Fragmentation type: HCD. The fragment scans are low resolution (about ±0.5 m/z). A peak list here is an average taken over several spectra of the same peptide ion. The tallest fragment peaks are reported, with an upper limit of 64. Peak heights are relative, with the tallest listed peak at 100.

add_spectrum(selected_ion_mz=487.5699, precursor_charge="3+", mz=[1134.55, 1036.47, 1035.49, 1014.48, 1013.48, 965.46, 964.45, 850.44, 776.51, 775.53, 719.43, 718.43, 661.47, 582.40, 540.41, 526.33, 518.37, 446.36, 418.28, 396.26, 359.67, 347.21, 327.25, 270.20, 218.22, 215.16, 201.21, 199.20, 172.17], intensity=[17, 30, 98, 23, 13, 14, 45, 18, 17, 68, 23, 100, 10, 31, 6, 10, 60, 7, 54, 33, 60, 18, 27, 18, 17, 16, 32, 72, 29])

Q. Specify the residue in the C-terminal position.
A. R (arginine).

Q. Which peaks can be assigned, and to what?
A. 347.21 y3 | 418.28 y4 | 718.43 y6 | 359.67 y6 2+ | 964.45 y8 | 1035.49 y9 | 518.37 y9 2+ | 1134.55 y10 | 199.20 b2 | 327.25 b3 | 215.16 y2-NH3 | 719.43 y6 13C | 965.46 y8 13C | 1036.47 y9 13C

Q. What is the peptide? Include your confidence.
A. VVQVADMHYADGR
How sure: confident